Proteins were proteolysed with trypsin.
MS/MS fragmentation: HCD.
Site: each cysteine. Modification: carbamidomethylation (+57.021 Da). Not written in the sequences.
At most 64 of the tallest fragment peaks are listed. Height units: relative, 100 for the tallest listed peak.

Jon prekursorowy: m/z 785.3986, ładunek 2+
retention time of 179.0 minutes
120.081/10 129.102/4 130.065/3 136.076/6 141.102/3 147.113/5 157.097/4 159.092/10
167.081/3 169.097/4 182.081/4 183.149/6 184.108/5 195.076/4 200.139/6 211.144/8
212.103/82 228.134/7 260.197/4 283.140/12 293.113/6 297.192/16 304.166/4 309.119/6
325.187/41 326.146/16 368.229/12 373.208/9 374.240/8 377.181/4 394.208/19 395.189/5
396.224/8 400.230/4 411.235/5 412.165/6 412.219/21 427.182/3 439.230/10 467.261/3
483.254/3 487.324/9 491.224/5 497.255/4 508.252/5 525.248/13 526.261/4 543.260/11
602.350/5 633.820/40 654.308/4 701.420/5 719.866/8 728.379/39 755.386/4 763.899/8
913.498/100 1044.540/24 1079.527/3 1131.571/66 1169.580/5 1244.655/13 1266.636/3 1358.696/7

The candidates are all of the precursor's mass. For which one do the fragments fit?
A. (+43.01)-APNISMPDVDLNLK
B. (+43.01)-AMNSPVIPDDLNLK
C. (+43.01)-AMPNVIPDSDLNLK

A, sequence (+43.01)-APNISMPDVDLNLK. Ion types: b and y; matched: 16 for A, 6 for B and 6 for C.

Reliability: 99%
Peak assignments: 147.11 [y1] | 260.20 [y2] | 374.24 [y3] | 487.32 [y4] | 602.35 [y5] | 701.42 [y6] | 913.50 [y8] | 1044.54 [y9] | 1131.57 [y10] | 1244.66 [y11] | 1358.70 [y12] | 728.38 [y13++] | 212.10 [b2] | 326.15 [b3] | 439.23 [b4] | 526.26 [b5] | 129.10 [y1-H2O] | 719.87 [y13-NH3++] | 309.12 [b3-NH3] | 508.25 [b5-H2O] | 184.11 [a2] | 411.24 [a4] | 200.14 [internal-NI-CO] | 228.13 [internal-NI] | 325.19 [internal-PNI] | 412.22 [internal-PNIS] | 427.18 [internal-PDVD] | 543.26 [internal-PNISM] | 654.31 [internal-PDVDLN]